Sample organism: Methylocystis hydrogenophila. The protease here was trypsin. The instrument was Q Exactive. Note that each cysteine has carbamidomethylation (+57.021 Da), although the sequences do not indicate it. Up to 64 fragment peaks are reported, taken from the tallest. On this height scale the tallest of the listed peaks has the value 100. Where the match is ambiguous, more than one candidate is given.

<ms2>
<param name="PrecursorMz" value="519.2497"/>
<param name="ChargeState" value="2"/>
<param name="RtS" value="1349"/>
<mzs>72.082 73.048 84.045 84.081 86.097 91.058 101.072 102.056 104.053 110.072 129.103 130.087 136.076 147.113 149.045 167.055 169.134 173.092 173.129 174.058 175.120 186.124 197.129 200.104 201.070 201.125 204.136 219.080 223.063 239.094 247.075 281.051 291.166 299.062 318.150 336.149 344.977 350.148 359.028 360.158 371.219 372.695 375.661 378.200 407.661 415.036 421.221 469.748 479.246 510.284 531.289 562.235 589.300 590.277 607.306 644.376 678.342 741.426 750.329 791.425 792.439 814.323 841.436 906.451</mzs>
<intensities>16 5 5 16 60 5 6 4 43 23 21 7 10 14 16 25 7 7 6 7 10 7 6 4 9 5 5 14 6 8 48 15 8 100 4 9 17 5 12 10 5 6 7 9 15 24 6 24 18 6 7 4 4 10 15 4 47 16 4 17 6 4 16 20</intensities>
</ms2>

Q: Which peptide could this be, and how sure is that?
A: MDIAQTSSGK
Assignment confidence: high

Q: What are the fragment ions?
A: immonium Q-17 (84.045), immonium K-17 (84.081), immonium L/I (86.097), immonium Q (101.072), immonium M (104.053), y1-18 (129.103), y1-17 (130.087), y1 (147.113), y2-18 (186.124), y2 (204.136), a2 (219.080), b2 (247.075), y3 (291.166), b3 (360.158), y4 (378.200), y5 (479.246), y6-18 (589.300), y6-17 (590.277), y6 (607.306), y7 (678.342), y8 (791.425), y9 (906.451)

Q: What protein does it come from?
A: Squalene synthase HpnC (hpnC, A0A3G8M0D5, Methylocystis rosea), residues 1 to 10.

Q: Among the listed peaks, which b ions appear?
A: b2 and b3.